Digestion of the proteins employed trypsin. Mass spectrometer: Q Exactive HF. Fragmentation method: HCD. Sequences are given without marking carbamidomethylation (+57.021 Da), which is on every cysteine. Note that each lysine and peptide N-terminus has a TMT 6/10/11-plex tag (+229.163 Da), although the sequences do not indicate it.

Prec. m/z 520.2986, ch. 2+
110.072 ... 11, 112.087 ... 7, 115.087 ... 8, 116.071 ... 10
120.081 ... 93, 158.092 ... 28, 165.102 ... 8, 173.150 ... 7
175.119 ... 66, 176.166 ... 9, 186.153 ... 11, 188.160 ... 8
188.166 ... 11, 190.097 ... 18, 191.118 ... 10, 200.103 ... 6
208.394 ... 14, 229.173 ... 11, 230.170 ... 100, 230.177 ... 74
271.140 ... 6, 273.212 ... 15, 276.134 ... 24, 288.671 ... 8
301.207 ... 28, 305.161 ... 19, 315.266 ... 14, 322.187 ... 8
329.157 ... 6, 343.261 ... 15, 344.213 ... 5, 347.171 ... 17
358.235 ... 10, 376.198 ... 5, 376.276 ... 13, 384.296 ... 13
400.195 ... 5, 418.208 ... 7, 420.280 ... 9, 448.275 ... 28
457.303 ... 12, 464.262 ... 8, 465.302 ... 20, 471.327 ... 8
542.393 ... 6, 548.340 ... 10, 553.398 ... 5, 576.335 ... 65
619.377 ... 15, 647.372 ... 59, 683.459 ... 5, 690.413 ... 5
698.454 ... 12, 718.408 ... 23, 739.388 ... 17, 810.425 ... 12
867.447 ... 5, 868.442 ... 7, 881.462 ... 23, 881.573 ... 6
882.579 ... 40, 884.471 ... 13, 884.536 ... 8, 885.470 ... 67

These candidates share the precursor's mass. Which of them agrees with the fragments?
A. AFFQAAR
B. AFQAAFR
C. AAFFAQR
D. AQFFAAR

Pick B, AFQAAFR. Matched ions (b and y): 4 for A, 9 for B, 3 for C and 5 for D.

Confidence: confident, 99%
Labelled peaks: immonium R-NH3 112.087 | immonium F 120.081 | y(1)-NH3 158.092 | y(1) 175.119 | cleaved tag 230.170 | QAA internal 271.140 | a(1) 273.212 | b(1) 301.207 | y(2)-NH3 305.161 | y(2) 322.187 | FQA internal 347.171 | y(3)-NH3 376.198 | FQAA internal 418.208 | a(2) 420.280 | b(2) 448.275 | y(4) 464.262 | a(3) 548.340 | b(3) 576.335 | a(4) 619.377 | b(4) 647.372 | a(5) 690.413 | b(5) 718.408 | y(6) 739.388